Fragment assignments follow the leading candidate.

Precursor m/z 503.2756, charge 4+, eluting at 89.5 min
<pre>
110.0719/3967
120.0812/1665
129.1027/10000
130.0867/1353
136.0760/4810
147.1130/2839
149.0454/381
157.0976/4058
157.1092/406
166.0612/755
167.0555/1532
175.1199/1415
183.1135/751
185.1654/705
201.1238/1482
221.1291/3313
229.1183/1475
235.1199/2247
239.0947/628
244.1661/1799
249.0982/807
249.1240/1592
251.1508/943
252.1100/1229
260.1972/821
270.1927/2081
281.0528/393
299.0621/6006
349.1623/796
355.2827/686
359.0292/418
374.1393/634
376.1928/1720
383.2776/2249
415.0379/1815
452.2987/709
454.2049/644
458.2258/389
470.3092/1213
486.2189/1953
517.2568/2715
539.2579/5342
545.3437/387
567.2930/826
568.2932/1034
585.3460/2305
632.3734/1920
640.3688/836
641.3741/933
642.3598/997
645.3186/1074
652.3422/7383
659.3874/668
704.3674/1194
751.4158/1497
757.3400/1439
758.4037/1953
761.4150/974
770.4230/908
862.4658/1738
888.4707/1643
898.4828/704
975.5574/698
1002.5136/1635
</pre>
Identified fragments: y1 +K = 147.11, y4 +LRE = 545.34, y5 +S = 632.37, y6 +E = 761.42, y7 +T = 862.47, y8 +L = 975.56, b2 +RL = 270.19, b3 +L = 383.28, b4 +S = 470.31, b5 +D = 585.35, b6 +G = 642.36, b7 +Q = 770.42, b8 +Q = 898.48, y1-18 = 129.10, y1-17 = 130.09, y12-18^2 = 704.37, b4-18 = 452.30, a3 = 355.28, immonium H = 110.07
Best match: RLLSDGQQHLTESLREK
Match probability: 0.99
Not ruled out: none
PTMs: none
Elemental formula: C84H144N28O29
Theoretical neutral mass: 2009.0654 Da
Precursor error: +3.9 ppm
Matched intensity: 33%
Organism: Homo sapiens
Residues whose order the peaks leave open: R1-L2, L14-E16

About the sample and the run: organism=Homo sapiens. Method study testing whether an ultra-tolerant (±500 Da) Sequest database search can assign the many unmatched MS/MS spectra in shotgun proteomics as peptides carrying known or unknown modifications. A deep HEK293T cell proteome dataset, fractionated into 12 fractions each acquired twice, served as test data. Sample conditions: strain: HEK293T; material: cells; method: Q Exactive, data-dependent MS/MS. The protein sample was treated with trypsin for digestion. Acquired with HCD fragmentation.